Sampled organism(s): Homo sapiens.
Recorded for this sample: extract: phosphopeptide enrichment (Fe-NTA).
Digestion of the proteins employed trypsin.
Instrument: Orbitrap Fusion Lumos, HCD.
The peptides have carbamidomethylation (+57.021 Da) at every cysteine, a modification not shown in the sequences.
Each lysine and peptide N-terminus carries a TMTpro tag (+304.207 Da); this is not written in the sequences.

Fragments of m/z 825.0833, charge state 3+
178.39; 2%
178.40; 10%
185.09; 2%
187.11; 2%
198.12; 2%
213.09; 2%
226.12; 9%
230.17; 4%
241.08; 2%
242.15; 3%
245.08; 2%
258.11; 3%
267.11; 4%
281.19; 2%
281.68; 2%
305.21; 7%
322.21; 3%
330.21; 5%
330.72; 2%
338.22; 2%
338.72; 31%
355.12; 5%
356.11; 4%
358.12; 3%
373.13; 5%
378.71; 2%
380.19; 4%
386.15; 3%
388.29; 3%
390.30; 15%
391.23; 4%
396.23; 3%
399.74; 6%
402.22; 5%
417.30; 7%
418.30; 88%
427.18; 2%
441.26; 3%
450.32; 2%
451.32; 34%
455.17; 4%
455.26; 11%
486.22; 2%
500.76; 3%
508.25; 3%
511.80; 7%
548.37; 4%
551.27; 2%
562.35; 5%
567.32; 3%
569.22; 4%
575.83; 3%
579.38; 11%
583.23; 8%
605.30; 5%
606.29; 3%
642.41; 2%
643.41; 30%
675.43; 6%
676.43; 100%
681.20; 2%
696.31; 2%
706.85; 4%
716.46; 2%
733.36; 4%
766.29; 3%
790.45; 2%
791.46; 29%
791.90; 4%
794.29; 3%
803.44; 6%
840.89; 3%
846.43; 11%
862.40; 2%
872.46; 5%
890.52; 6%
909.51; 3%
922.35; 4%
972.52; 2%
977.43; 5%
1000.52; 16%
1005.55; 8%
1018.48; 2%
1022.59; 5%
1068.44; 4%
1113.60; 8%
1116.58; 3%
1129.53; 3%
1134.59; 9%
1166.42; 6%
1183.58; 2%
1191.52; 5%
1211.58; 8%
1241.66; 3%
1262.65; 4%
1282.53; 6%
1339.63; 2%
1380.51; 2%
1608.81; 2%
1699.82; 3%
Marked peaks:
- y1, 451.32
- y2, 579.38
- y3, 676.43
- y3(2+), 338.72
- y4, 791.46
- y4(2+), 396.23
- y5, 890.52
- y6, 1005.55
- y7, 1134.59
- y8, 1262.65
- b1, 418.30
- b3, 643.41
- b4, 803.44
- b7, 1211.58
- b8, 1339.63
- y2-NH3, 562.35
- y2-NH3(2+), 281.68
- y3-NH3(2+), 330.21
- y7-H2O, 1116.58
- b5-H3PO4, 872.46
- b6-H3PO4, 1000.52
- b7-H3PO4, 1113.60
- b8-H3PO4, 1241.66
- b12-H3PO4, 1699.82
- a1, 390.30
- a7, 1183.58
- internal-DP-CO, 185.09
- internal-PQ-CO, 198.12
- internal-DP, 213.09
- internal-PQ, 226.12
- internal-QL, 242.15
- internal-ED, 245.08
- internal-QE, 258.11
- internal-QED-H2O, 355.12
- internal-QED, 373.13
- internal-PQC, 386.15
- internal-DVDP, 427.18
- internal-LQED, 486.22
- internal-PQCS(ph)Q, 681.20
- internal-PQCS(ph)QL, 794.29
- intact tag, 305.21
What it could be:
#1 IPQCS(ph)QLQEDVDPQK (99%)
Error: +2.6 ppm
Explained intensity: 68%
Bond coverage: 11 of 14
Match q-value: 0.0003
From protein: Centromere protein L (CENPL, Q8N0S6)
Protein positions: 49-63
Precursor neutral mass: 2472.228 Da
Residues the ladder does not order: P2-Q3, S5-L7